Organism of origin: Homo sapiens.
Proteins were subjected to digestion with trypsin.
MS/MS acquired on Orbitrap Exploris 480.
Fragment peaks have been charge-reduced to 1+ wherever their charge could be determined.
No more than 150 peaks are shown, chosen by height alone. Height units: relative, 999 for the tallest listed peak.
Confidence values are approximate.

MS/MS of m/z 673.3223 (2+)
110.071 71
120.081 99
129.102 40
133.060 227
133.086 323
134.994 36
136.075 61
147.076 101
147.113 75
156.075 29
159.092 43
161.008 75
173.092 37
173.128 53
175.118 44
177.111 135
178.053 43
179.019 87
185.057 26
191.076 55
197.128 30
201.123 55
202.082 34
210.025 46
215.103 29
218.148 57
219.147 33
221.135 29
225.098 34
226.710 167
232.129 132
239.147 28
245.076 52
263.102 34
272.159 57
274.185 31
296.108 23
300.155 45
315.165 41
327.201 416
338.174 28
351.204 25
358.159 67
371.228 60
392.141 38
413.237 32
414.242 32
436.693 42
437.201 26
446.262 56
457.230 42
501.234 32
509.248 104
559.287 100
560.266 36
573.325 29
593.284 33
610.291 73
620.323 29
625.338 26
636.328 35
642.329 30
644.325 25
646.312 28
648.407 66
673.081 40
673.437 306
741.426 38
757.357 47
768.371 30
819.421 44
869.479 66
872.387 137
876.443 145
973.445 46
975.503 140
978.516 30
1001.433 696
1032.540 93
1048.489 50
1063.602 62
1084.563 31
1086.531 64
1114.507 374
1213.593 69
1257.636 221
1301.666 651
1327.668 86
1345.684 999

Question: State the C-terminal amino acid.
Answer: Asparagine (N)

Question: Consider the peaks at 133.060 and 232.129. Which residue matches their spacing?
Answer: Difference 99.069, in line with valine (V) (residue mass 99.068).

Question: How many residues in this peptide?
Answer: Residues: 12.

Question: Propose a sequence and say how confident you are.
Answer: HSGNITFDEIVN, confident

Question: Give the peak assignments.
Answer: 133.060 -> y1; 232.129 -> y2; 225.098 -> b2; 509.248 -> b5; 610.291 -> b6; 757.357 -> b7; 872.387 -> b8; 436.693 -> b8++; 1001.433 -> b9; 1114.507 -> b10; 1213.593 -> b11; 215.103 -> y2-NH3; 327.201 -> y3-H2O; 457.230 -> y4-NH3; 358.159 -> internal DEI; 392.141 -> internal FDE; 110.071 -> imm(H); 120.081 -> imm(F)

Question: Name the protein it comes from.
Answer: Large ribosomal subunit protein uL11 (RPL12, P30050), residues 100 to 111.

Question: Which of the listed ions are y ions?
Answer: y1 and y2.

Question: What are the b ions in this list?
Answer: b2, b5, b6, b7, b8, b9, b10 and b11.